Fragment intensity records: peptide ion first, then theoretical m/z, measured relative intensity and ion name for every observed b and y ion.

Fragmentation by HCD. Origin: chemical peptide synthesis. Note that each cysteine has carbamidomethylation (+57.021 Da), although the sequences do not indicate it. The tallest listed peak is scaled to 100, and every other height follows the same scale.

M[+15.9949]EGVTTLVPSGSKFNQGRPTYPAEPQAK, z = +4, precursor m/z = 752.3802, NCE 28
147.1128;5 = y1,
218.1499;6 = y2,
277.0853;26 = b2,
334.1067;19 = b3,
433.1751;7 = b4,
443.2613;29 = y4,
534.2228;3 = b5,
635.2705;3 = b6,
657.8437;1 = y12++,
659.3376;3 = y18+++,
688.3483;3 = y19+++,
720.6993;74 = y20+++,
721.8730;2 = y13++,
740.3937;6 = y7,
748.3546;8 = b7,
753.7220;12 = y21+++,
778.8944;4 = y14++,
791.4167;4 = y22+++,
812.4056;2 = b23+++,
825.0993;4 = y23+++,
847.4230;2 = b8,
852.4286;7 = y15++,
858.7819;7 = y24+++,
916.4761;4 = y16++,
959.9921;2 = y17++,
988.5029;6 = y18++,
1032.0189;9 = y19++,
1080.5453;100 = y20++,
1101.5575;4 = y10,
1130.0795;8 = y21++,
1186.6215;3 = y22++,
1556.7816;2 = y14

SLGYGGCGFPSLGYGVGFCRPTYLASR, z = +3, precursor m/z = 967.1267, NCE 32
175.1190;6 = y1,
201.1234;10 = b2,
258.1448;14 = b3,
262.1510;1 = y2,
333.1881;1 = y3,
421.2082;1 = b4,
609.3355;1 = y5,
664.3324;4 = y11++,
742.3774;6 = y13++,
807.4359;4 = y7,
823.9090;3 = y14++,
852.4197;14 = y15++,
908.9618;5 = y16++,
952.4778;5 = y17++,
1001.0042;100 = y18++,
1074.5385;11 = y19++,
1103.0491;26 = y20++,
1183.0645;9 = y21++,
1211.5752;12 = y22++,
1240.0859;32 = y23++,
1321.6176;3 = y24++,
1350.1283;8 = y25++

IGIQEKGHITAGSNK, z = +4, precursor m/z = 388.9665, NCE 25
147.1128;14 = y1,
171.1128;10 = b2,
261.1557;3 = y2,
345.6927;3 = y7++,
381.2035;4 = y11+++,
383.5523;5 = b11+++,
405.2092;8 = y4,
423.8897;4 = y12+++,
432.2403;13 = b8++,
461.5844;11 = y13+++,
476.2463;17 = y5,
480.5916;100 = y14+++,
506.7803;5 = y10++,
571.3016;7 = y11++,
577.2940;21 = y6,
635.3309;20 = y12++

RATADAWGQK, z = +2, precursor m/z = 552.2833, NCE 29
147.1128;78 = y1,
275.1714;17 = y2,
332.1928;50 = y3,
386.6905;18 = b7++,
415.2012;8 = b8++,
515.2573;75 = b5,
518.2722;8 = y4,
586.2944;69 = b6,
589.3093;37 = y5,
772.3737;85 = b7,
829.3951;100 = b8,
957.4537;55 = b9

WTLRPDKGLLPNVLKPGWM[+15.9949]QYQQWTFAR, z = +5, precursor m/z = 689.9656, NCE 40
175.1190;48 = y1,
246.1561;21 = y2,
247.6397;1 = y4++,
288.1343;12 = b2,
340.6794;1 = y5++,
393.2245;50 = y3,
394.2328;10 = b10+++,
477.7614;5 = b8++,
494.2722;100 = y4,
534.3035;9 = b9++,
535.3155;2 = b14+++,
557.3195;12 = b4,
590.8455;11 = b10++,
610.3647;1 = b16+++,
639.3719;2 = b11++,
680.3515;61 = y5,
691.3983;2 = b18+++,
696.3933;7 = b12++,
740.4101;2 = b19+++,
745.9276;7 = b13++,
769.3992;18 = b6,
802.4696;3 = b14++,
808.4100;29 = y6,
866.5170;1 = b15++,
897.4941;4 = b7,
936.4686;12 = y7,
954.5156;5 = b8,
1067.5996;11 = b9,
1099.5320;3 = y8,
1180.6837;22 = b10,
1603.9319;2 = b14,
1732.0269;1 = b15

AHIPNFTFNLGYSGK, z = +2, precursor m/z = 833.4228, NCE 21
147.1128;1 = y1,
204.1343;1 = y2,
209.1033;36 = b2,
291.1663;2 = y3,
322.1874;100 = b3,
454.2296;1 = y4,
511.2511;2 = y5,
533.2831;1 = b5,
624.3351;1 = y6,
672.8328;3 = y12++,
680.3515;2 = b6,
729.3748;16 = y13++,
738.3781;1 = y7,
781.3992;1 = b7,
797.9042;2 = y14++,
885.4465;1 = y8,
928.4676;1 = b8,
986.4942;3 = y9,
1042.5105;1 = b9,
1133.5626;1 = y10,
1155.5946;1 = b10,
1212.6160;1 = b11,
1247.6055;1 = y11,
1344.6583;87 = y12,
1375.6793;1 = b12,
1457.7423;9 = y13

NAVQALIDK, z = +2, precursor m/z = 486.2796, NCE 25
147.1128;5 = y1,
186.0873;68 = b2,
262.1397;14 = y2,
285.1557;51 = b3,
344.2054;5 = y6++,
375.2238;12 = y3,
393.7396;16 = y7++,
413.2143;2 = b4,
429.2582;3 = y8++,
484.2514;3 = b5,
488.3079;12 = y4,
559.3450;35 = y5,
597.3355;3 = b6,
687.4036;95 = y6,
710.4196;1 = b7,
786.4720;100 = y7,
825.4465;1 = b8,
857.5091;8 = y8

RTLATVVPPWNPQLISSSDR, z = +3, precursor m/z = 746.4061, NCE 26
175.1190;5 = y1,
371.2345;5 = b7++,
419.7609;6 = b8++,
464.2100;3 = y4,
468.2873;4 = b9++,
501.7644;36 = y9++,
543.3250;3 = b5,
551.2420;14 = y5,
558.7858;6 = y10++,
561.3269;3 = b10++,
642.3933;23 = b6,
664.3260;15 = y6,
700.3519;4 = y12++,
741.4617;83 = b7,
748.8782;100 = y13++,
777.4101;15 = y7,
787.4461;5 = b14++,
843.9882;2 = b15++,
1002.5214;42 = y9,
1116.5643;10 = y10,
1121.6466;8 = b10,
1235.6896;21 = b11,
1302.6437;3 = y11,
1399.6964;8 = y12,
1496.7493;6 = y13

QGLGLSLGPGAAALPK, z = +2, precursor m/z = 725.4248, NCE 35
147.1128;15 = y1,
186.0873;44 = b2,
244.1656;94 = y2,
299.1714;16 = b3,
356.1928;29 = b4,
357.2496;27 = y3,
362.7213;5 = y8++,
391.2320;2 = y9++,
428.2867;16 = y4,
469.2769;11 = b5,
499.3239;17 = y5,
556.3090;11 = b6,
570.3610;5 = y6,
627.3824;4 = y7,
669.3930;3 = b7,
724.4352;53 = y8,
726.4145;5 = b8,
781.4567;100 = y9,
880.4887;1 = b10,
894.5407;34 = y10,
951.5258;2 = b11,
981.5728;64 = y11,
1094.6569;13 = y12,
1151.6783;31 = y13

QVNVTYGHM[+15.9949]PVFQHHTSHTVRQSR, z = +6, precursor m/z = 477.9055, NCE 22
228.1343;18 = b2,
342.1772;44 = b3,
373.7170;8 = y6++,
403.5463;23 = y10+++,
441.2456;71 = b4,
442.2465;16 = y7++,
449.2326;18 = y11+++,
450.2221;6 = b8++,
485.7625;6 = y8++,
536.2863;26 = y9++,
540.9416;100 = y13+++,
542.2933;9 = b5,
604.8158;21 = y10++,
655.3271;26 = y16+++,
673.3452;15 = y11++